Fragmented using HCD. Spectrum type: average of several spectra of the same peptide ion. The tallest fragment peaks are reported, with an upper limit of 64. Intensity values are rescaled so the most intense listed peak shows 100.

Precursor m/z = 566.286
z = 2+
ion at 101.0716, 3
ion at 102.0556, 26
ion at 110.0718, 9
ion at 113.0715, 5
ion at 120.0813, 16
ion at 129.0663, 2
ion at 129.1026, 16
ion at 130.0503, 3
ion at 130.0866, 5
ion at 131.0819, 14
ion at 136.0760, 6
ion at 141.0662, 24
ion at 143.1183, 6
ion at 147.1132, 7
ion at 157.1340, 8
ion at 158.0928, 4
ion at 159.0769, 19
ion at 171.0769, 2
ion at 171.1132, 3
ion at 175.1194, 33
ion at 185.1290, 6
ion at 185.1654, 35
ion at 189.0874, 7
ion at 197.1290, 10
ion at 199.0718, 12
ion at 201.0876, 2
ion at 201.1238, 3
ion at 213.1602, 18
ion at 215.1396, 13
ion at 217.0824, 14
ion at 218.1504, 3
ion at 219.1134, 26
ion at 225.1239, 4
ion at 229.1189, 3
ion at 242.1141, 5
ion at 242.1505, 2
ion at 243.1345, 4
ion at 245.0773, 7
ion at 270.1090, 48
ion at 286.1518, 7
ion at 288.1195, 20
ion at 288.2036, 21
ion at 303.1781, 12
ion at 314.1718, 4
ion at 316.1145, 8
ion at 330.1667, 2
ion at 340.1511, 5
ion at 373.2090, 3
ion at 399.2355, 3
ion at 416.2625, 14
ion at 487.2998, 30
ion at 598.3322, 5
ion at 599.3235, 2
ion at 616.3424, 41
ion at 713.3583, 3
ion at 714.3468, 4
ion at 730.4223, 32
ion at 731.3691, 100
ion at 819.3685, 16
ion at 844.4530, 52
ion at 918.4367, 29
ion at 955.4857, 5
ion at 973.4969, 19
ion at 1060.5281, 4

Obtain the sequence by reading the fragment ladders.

The precursor at m/z 566.286, charge 2+, has a neutral mass of 1130.557 Da.

With water plus a proton (19.018) as the starting point, the y ladder from the C-terminus reads:
y1 175.1194: +156.1016 = R
y2 303.1781: +128.0587 = Q
y3 416.2625: +113.0844 = L/I
y4 487.2998: +71.0373 = A
y5 616.3424: +129.0426 = E
y6 731.3691: +115.0267 = D
y7 844.4530: +113.0839 = L/I
y8 973.4969: +129.0439 = E
y9 1060.5281: +87.0312 = S
Whole peptide (MH+) minus the last y ion: 71.04 = A

Starting from a proton (1.007), the b series reads from the N-terminus:
b2 159.0769: +158.0696 = a gap, perhaps A + S, or G + T
b3 288.1195: +129.0426 = E

The matched sequence, ASEIDEALQR, has a theoretical mass of 1130.557 Da. Telling L from I takes more than these masses.

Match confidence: 0.99
Peak assignments: 101.07: Imm-Q, 102.06: Imm-E, 131.08: a2, 141.07: b2-18, 157.13: internal AL-28, 158.09: y1-17, 159.08: b2, 175.12: y1, 185.13: internal AL, 189.09: internal SE-28, 199.07: internal SE-18, 201.09: internal EA, 201.12: internal ID-28, 215.14: internal EI-28, 217.08: internal SE, 225.12: internal EI-18, 229.12: internal ID, 242.15: internal LQ, 243.13: internal EI, 245.08: internal DE, 270.11: b3-18, 286.15: y2-17, 288.12: b3, 303.18: y2, 314.17: internal EAL, 316.11: internal DEA, 330.17: internal SEI, 399.24: y3-17, 416.26: y3, 487.30: y4, 598.33: y5-18, 616.34: y5, 713.36: y6-18, 714.35: y6-17, 731.37: y6, 844.45: y7, 955.49: y8-18, 973.50: y8, 1060.53: y9